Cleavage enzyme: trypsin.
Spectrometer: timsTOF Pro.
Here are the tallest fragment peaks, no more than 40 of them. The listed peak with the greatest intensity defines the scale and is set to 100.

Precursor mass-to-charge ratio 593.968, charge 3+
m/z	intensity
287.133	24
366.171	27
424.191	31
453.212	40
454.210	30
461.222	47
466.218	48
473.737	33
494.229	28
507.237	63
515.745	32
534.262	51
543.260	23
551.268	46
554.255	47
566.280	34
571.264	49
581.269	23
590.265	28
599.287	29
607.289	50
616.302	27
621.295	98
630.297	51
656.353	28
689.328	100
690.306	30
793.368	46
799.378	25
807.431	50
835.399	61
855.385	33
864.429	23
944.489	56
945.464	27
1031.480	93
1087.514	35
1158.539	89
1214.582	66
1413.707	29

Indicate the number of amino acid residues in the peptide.
It contains 15 residues.

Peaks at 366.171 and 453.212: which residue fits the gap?
Delta = 87.041; match: serine (S) (residue mass 87.032).

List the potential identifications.
DLHSVHFHGQTFINK (99%)

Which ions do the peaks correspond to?
b6: 689.328
b11-18^2: 621.295
b10: 1158.539
y8: 944.489
b11^2: 630.297
b5-18: 534.262
y7: 807.431
b10-17^2: 571.264
int(HSVH): 461.222
b4: 453.212
b9^2: 515.745
int(HGQT): 424.191
b3: 366.171
int(GQT): 287.133